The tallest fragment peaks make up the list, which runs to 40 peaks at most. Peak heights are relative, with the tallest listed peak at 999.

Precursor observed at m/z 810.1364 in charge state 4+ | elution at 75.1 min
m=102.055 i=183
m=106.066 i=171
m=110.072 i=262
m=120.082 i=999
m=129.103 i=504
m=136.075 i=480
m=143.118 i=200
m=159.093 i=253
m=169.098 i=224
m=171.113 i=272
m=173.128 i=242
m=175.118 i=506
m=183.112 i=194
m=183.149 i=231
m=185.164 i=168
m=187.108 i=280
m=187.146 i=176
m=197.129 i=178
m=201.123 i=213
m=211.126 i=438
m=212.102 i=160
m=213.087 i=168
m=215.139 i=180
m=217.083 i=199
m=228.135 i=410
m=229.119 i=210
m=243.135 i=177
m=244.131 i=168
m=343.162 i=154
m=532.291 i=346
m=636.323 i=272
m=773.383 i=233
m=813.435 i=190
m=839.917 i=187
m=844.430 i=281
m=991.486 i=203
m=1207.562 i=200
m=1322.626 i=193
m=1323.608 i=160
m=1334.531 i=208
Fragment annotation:
175.12 → y1 +R
636.32 → y4 +FQW
773.38 → y5 +H
844.43 → y6 +A
991.49 → y7 +F
1207.56 → y9 +SE
839.92 → y14(2+)
228.14 → b2 +LN
343.16 → b3 +D
244.13 → GVS internal
102.06 → immonium E
110.07 → immonium H
120.08 → immonium F
159.09 → immonium W
Best candidate: LNDEFEDRDAQILGVSIDSEFAHFQWR
Certainty: high
Modified residues: none; Chemical formula: C144H209N39O47; Calculated monoisotopic mass: 3236.5163 Da; Error: +0.1 ppm; Cleavages seen: 9 of 26; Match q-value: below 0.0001; Organism: Mycobacterium tuberculosis; Observed mass: 3236.516 Da

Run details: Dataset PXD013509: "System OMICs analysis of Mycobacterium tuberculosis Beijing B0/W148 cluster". The sample under study is from Mycobacterium tuberculosis. Recorded for this sample: material: cells; medium: Middlebrook 7H9 with OADC; extract: whole-cell lysate, in-gel trypsin digest. Protease for the digest: trypsin. Data were collected on Q Exactive.